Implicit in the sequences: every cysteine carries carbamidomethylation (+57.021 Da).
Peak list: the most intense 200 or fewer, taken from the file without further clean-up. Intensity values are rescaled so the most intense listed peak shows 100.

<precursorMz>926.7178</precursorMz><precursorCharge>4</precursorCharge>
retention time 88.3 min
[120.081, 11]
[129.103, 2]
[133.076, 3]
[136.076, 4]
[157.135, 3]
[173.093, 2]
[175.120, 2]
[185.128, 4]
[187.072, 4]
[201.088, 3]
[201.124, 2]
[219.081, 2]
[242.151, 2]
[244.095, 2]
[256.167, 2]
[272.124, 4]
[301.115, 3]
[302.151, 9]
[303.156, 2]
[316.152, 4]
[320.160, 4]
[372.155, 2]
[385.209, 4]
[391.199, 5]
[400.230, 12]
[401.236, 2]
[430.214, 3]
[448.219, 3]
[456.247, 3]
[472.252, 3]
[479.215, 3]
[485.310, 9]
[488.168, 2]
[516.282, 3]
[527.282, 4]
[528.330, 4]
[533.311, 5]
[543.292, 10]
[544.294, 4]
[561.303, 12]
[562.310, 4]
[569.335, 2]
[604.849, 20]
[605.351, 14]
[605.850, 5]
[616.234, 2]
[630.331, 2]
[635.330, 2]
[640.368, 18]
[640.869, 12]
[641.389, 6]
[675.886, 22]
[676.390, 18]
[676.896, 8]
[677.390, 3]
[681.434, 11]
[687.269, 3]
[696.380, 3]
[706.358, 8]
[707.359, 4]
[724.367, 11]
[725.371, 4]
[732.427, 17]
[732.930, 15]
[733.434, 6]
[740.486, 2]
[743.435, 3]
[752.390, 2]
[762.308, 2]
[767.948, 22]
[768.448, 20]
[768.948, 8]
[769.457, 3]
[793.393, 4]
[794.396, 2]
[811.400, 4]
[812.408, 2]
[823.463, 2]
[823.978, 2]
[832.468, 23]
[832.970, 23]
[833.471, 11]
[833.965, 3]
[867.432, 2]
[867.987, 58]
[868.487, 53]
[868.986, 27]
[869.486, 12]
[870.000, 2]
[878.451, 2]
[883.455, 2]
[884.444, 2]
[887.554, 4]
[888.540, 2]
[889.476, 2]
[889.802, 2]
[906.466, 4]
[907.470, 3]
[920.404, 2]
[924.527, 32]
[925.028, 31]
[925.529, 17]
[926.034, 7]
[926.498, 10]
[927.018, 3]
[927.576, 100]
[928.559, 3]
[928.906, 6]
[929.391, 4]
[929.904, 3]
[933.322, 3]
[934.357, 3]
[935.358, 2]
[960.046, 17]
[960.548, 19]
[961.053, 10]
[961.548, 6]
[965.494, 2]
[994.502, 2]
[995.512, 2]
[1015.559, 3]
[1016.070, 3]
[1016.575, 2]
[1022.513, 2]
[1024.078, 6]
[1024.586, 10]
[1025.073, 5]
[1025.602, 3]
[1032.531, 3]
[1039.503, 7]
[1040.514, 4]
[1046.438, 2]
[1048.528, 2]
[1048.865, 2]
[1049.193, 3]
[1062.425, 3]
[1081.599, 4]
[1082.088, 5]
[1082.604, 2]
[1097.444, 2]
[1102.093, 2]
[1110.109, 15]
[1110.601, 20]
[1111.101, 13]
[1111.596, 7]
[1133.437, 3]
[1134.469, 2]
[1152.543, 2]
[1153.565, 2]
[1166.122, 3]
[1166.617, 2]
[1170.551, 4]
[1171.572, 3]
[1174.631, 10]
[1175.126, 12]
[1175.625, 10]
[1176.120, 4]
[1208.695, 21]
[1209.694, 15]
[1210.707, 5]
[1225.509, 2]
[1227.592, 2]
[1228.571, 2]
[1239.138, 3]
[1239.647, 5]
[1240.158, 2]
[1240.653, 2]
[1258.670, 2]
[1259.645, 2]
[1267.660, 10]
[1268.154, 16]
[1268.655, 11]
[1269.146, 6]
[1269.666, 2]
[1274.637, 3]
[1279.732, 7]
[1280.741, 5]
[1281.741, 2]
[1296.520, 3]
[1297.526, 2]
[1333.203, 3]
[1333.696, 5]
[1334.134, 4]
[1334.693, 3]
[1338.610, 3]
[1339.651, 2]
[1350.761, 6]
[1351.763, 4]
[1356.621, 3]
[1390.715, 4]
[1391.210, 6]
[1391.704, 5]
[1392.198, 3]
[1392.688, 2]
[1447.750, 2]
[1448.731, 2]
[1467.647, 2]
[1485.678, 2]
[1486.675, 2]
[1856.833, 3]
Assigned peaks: 175.120 -> y(1) +R, 400.230 -> y(3) +PQ, 528.330 -> y(4) +K, 740.486 -> y(6) +VL, 887.554 -> y(7) +F, 1208.695 -> y(10) +PSH, 604.849 -> y(10)(2+), 1279.732 -> y(11) +A, 640.368 -> y(11)(2+), 1350.761 -> y(12) +A, 675.886 -> y(12)(2+), 732.427 -> y(13)(2+) +L, 767.948 -> y(14)(2+) +A, 832.468 -> y(15)(2+) +E, 867.987 -> y(16)(2+) +A, 924.527 -> y(17)(2+) +I, 960.046 -> y(18)(2+) +A, 1024.078 -> y(19)(2+) +Q, 1081.599 -> y(20)(2+) +D, 1110.109 -> y(21)(2+) +G, 1174.631 -> y(22)(2+) +E, 1239.138 -> y(23)(2+) +E, 1267.660 -> y(24)(2+) +G, 1048.528 -> y(29)(3+), 173.093 -> b(2) +AT, 320.160 -> b(3) +F, 391.199 -> b(4) +A, 448.219 -> b(5) +G, 561.303 -> b(6) +L, 724.367 -> b(7) +Y, 811.400 -> b(8) +S, 1039.503 -> b(10) +LD, 1170.551 -> b(11) +M, 1227.592 -> b(12) +G, 1356.621 -> b(13) +E, 1485.678 -> b(14) +E, 1856.833 -> b(18), 823.463 -> y(15)-H2O(2+), 1015.559 -> y(19)-NH3(2+), 1166.122 -> y(22)-NH3(2+), 1258.670 -> y(24)-H2O(2+), 302.151 -> b(3)-H2O, 430.214 -> b(5)-H2O, 543.292 -> b(6)-H2O, 706.358 -> b(7)-H2O, 793.393 -> b(8)-H2O, 906.466 -> b(9)-H2O, 1152.543 -> b(11)-H2O, 1338.610 -> b(13)-H2O, 1467.647 -> b(14)-H2O, 533.311 -> a(6), 157.135 -> AI-CO internal, 185.128 -> AI internal, 187.072 -> GE internal, 201.088 -> AE internal, 201.124 -> SL internal, 242.151 -> AGL internal, 244.095 -> DQ internal, 256.167 -> AIA internal, 272.124 -> AEA internal, 301.115 -> GDQ internal, 316.152 -> SLD internal, 372.155 -> GDQA internal, 385.209 -> AIAE internal, 479.215 -> YSLD internal, 120.081 -> imm(F), 136.076 -> imm(Y), 303.156 -> b(3)-H2O 13C, 401.236 -> y(3) 13C, 544.294 -> b(6)-H2O 13C, 562.310 -> b(6) 13C, 605.351 -> y(10)(2+) 13C, 605.850 -> y(10)(2+) 13C2, 640.869 -> y(11)(2+) 13C, 676.390 -> y(12)(2+) 13C, 676.896 -> y(12)(2+) 13C2, 707.359 -> b(7)-H2O 13C, 725.371 -> b(7) 13C, 732.930 -> y(13)(2+) 13C, 733.434 -> y(13)(2+) 13C2, 768.448 -> y(14)(2+) 13C, 768.948 -> y(14)(2+) 13C2, 794.396 -> b(8)-H2O 13C, 812.408 -> b(8) 13C, 832.970 -> y(15)(2+) 13C, 833.471 -> y(15)(2+) 13C2, 833.965 -> y(15)(2+) 13C3, 868.487 -> y(16)(2+) 13C, 868.986 -> y(16)(2+) 13C2, 869.486 -> y(16)(2+) 13C3, 907.470 -> b(9)-H2O 13C, 925.028 -> y(17)(2+) 13C, 925.529 -> y(17)(2+) 13C2, 926.034 -> y(17)(2+) 13C3, 960.548 -> y(18)(2+) 13C, 961.053 -> y(18)(2+) 13C2, 961.548 -> y(18)(2+) 13C3, 1016.070 -> y(19)-NH3(2+) 13C, 1016.575 -> y(19)-NH3(2+) 13C2, 1024.586 -> y(19)(2+) 13C, 1040.514 -> b(10) 13C, 1048.865 -> y(29)(3+) 13C, 1049.193 -> y(29)(3+) 13C2, 1166.617 -> y(22)-NH3(2+) 13C, 1175.126 -> y(22)(2+) 13C, 1175.625 -> y(22)(2+) 13C2, 1176.120 -> y(22)(2+) 13C3, 1209.694 -> y(10) 13C, 1210.707 -> y(10) 13C2, 1239.647 -> y(23)(2+) 13C, 1240.158 -> y(23)(2+) 13C2, 1240.653 -> y(23)(2+) 13C3, 1268.154 -> y(24)(2+) 13C, 1268.655 -> y(24)(2+) 13C2, 1269.146 -> y(24)(2+) 13C3, 1280.741 -> y(11) 13C, 1281.741 -> y(11) 13C2, 1351.763 -> y(12) 13C, 1486.675 -> b(14) 13C
Likeliest peptide: ATFAGLYSLDMGEEGDQAIAEALAAPSHFVLKPQR
Confidence: near certain, 99%
Calculated mass: 3702.8352 Da; Mass error: +1.9 ppm; Intensity explained: 73%; Cleavages seen: 28 of 34; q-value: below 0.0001

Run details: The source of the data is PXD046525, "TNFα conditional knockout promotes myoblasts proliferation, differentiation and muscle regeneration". Sampled organism(s): Mus musculus. Recorded for this sample: material: primary myoblasts; genotype: floxed control (Tnf flox); time: 2 days differentiation; extract: cytoplasmic protein fraction. Digestion: trypsin. How were the spectra acquired? On Orbitrap Exploris 480, using HCD.